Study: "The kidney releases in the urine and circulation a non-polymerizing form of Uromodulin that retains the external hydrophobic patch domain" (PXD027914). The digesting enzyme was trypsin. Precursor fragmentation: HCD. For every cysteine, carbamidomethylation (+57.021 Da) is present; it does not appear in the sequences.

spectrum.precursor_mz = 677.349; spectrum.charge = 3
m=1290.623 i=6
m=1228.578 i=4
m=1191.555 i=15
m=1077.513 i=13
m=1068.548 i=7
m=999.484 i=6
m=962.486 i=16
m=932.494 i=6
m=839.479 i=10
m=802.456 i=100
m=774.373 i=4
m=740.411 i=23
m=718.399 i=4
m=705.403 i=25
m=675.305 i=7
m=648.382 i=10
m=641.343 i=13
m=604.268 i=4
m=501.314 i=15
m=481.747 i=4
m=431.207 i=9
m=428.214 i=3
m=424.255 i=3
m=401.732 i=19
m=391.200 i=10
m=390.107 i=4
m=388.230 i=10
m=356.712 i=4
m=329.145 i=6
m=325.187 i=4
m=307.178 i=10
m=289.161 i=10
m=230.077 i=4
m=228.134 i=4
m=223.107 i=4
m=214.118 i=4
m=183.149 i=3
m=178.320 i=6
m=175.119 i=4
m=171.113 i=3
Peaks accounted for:
175.119 y1
289.161 y2
388.230 y3
501.314 y4
648.382 y5
705.403 y6
802.456 y7
401.732 y7(2+)
962.486 y8
481.747 y8(2+)
1077.513 y9
1191.555 y10
1290.623 y11
431.207 b4
641.343 b6
740.411 b7
839.479 b8
1068.548 b10
1228.578 b11
214.118 VN internal
230.077 ND internal
325.187 NPI internal
329.145 VND internal
390.107 NDC internal
424.255 NPIV internal
428.214 VVND internal
Likeliest peptide: MGKNPIVVNDCPGFLVNR - 99%
Molecular formula: C88H144N26O25S2
Calculated monoisotopic mass: 2029.0237 Da
Bonds covered: 13 of 17
Measured neutral mass: 2029.025 Da
Order not fixed by the main ion series: M1-N4, P5-I6